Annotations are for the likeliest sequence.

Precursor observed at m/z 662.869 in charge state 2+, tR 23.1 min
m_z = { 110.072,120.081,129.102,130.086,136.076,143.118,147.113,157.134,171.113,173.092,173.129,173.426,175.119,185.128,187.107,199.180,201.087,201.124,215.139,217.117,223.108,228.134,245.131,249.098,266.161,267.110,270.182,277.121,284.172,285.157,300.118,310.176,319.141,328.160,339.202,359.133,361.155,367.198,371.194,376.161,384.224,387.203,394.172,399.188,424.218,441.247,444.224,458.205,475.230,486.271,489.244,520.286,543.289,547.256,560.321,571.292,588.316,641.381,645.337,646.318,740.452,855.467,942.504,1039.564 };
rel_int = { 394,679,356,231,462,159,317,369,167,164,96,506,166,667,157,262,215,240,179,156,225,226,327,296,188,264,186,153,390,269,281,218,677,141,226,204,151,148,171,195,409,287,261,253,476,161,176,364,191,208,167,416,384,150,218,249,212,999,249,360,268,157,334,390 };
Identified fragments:
147.113 → y1+ +K
284.172 → y2+ +H
641.381 → y5+ +PFI
740.452 → y6+ +V
855.467 → y7+ +D
942.504 → y8+ +S
1039.564 → y9+ +P
520.286 → y9++
185.128 → b2+ +LA
129.102 → y1-H2O+
130.086 → y1-NH3+
266.161 → y2-H2O+
157.134 → a2+
300.118 → internal PSD
399.188 → internal PSDV
110.072 → imm. H
120.081 → imm. F
Peptide call: LATPSDVPFIHK (prob. 99%)
Mods: none
Calculated monoisotopic mass: 1323.7187 Da
Intensity explained: 37%
Bond coverage: 8 of 11
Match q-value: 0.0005
Measured neutral mass: 1323.723 Da

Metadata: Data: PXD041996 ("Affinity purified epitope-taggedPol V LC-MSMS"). The biological material was derived from Arabidopsis thaliana. Sample conditions: strain: T87 cell line; material: cultured cells; genotype: stably expressing 3xFLAG-10xHis-NRPE1 and GFP; extract: anti-FLAG affinity purified Pol V complex; medium: JPL3 medium. Digest: trypsin. Spectra were acquired by HCD fragmentation; the instrument was Q Exactive.